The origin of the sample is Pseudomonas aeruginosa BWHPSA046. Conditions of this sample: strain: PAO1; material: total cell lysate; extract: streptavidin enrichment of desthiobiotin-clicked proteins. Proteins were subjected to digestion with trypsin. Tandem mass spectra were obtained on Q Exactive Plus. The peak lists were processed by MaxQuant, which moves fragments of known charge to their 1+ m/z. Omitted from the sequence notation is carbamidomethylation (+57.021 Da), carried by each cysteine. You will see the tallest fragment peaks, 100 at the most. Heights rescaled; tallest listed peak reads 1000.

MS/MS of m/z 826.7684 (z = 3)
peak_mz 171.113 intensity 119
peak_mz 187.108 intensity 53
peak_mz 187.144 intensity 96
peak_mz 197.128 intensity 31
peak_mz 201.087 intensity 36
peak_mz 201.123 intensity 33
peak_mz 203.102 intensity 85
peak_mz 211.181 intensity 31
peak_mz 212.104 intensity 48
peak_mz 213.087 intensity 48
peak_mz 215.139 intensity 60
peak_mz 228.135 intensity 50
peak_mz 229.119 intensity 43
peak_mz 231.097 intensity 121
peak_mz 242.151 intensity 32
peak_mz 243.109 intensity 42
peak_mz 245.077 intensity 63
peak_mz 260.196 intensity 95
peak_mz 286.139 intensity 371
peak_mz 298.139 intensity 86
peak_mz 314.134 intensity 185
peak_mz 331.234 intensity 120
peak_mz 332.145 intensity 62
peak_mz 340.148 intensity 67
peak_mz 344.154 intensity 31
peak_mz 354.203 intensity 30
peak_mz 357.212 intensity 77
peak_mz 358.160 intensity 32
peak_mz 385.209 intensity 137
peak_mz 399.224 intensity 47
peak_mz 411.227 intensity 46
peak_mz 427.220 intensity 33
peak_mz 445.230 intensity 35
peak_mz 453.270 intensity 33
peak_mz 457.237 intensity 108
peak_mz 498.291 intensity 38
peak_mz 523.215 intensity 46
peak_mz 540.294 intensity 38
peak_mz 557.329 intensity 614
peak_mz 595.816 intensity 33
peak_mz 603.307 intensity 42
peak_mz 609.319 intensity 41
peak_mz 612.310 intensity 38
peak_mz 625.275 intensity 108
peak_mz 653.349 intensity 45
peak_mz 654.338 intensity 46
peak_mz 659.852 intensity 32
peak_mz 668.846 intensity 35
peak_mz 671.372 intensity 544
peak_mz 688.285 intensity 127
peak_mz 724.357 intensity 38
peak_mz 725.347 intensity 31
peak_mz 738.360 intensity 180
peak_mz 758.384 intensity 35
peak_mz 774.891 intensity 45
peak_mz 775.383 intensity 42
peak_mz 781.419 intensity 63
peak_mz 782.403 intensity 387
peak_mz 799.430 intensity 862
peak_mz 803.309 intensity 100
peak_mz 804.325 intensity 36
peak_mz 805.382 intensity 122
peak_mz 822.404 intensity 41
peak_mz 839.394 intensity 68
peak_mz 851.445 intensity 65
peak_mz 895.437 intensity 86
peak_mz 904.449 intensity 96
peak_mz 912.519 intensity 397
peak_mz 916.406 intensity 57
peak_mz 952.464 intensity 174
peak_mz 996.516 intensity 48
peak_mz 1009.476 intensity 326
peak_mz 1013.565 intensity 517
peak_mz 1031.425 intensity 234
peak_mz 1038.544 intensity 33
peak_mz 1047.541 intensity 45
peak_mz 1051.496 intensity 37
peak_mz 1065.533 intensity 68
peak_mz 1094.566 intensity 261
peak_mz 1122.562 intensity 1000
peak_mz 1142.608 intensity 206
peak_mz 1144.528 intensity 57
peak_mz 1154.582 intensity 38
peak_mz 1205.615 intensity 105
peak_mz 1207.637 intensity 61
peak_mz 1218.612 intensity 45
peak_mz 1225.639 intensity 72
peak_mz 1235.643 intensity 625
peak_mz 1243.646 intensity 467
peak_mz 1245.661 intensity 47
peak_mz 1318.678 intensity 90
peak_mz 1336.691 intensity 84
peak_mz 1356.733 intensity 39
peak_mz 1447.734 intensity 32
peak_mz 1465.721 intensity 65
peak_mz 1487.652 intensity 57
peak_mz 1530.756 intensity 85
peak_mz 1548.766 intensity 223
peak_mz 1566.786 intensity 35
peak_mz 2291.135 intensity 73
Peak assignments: 260.20 [y2], 331.23 [y3], 557.33 [y5], 671.37 [y6], 799.43 [y7], 912.52 [y8], 1013.57 [y9], 1142.61 [y10], 1243.65 [y11], 1356.73 [y12], 1047.54 [y18++], 1154.58 [y20++], 171.11 [b2], 286.14 [b3], 385.21 [b4], 498.29 [b5], 758.38 [b7], 895.44 [b8], 1009.48 [b9], 1122.56 [b10], 1235.64 [b11], 1336.69 [b12], 668.85 [b12++], 1465.72 [b13], 1566.79 [b14], 904.45 [b16++], 540.29 [y5-NH3], 653.35 [y6-H2O], 654.34 [y6-NH3], 781.42 [y7-H2O], 782.40 [y7-NH3], 1225.64 [y11-H2O], 1038.54 [y18-H2O++], 2291.14 [y20-NH3], 609.32 [b6-H2O], 1218.61 [b11-NH3], 1318.68 [b12-H2O], 659.85 [b12-H2O++], 1447.73 [b13-H2O], 724.36 [b13-H2O++], 1548.77 [b14-H2O], 774.89 [b14-H2O++], 775.38 [b14-NH3++], 952.46 [b17-H2O++], 1065.53 [b19-H2O++], 357.21 [a4], 1094.57 [a10], 187.14 [int. LT-CO], 197.13 [int. LT-H2O], 201.09 [int. EA], 201.12 [int. ID-CO], 203.10 [int. TE-CO], 212.10 [int. NP], 213.09 [int. TE-H2O], 215.14 [int. LT], 228.14 [int. NL], 229.12 [int. ID], 231.10 [int. TE], 242.15 [int. IQ], 243.11 [int. QN], 298.14 [int. PEA], 314.13 [int. TET-H2O], 332.15 [int. TET], 445.23 [int. LTET], 457.24 [int. TIQN]
Proposed sequence: GIDVLEMHNLLTETIQNPEALK (0.99)
Calculated mass: 2477.2836 Da
Error: -0.1 ppm
Intensity explained: 82%
Cleavages seen: 17 of 21
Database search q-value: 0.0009
Protein: Arginine deiminase (arcA, P13981)
Location: 66-87
Protein's organism: Pseudomonas aeruginosa